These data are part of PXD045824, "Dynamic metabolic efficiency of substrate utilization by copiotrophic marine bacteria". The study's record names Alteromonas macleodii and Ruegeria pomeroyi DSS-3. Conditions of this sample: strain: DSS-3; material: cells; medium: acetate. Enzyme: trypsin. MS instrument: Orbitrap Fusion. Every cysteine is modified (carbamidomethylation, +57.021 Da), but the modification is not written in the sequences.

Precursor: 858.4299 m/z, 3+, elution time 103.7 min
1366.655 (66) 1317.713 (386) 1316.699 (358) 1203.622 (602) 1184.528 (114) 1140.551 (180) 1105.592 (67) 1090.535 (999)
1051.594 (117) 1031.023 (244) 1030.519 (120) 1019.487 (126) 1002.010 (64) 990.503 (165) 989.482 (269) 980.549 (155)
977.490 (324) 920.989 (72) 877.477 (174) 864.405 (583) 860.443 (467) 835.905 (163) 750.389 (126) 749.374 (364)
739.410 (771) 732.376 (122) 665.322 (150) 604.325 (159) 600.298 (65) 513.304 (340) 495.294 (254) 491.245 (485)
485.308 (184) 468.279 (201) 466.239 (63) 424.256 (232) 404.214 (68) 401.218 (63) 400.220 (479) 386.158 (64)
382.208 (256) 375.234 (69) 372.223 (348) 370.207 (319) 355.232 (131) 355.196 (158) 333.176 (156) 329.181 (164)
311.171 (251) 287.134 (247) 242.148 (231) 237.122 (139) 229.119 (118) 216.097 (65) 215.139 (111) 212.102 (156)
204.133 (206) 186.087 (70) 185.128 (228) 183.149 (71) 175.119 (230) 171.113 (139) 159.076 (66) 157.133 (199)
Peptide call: LENGHLLVLDSGGQYLDGTTDVTR
Confidence in the match: strong
Modifications: none
Elemental formula: C110H177N31O40
Calculated mass: 2572.2769 Da
Mass error: -3.5 ppm
Matched intensity: 17%
Order taken from the database: L1-L9, D10-Q14, G18-D21, V22-T23
Peak annotations: 864.405 y8 | 749.374 y7 | 977.490 y9 | 495.294 b9 2+ | 175.119 y1 | 1140.551 y10 | 329.181 a3 | 237.122 y4-NH3 2+ | 215.139 a2 | 375.234 y3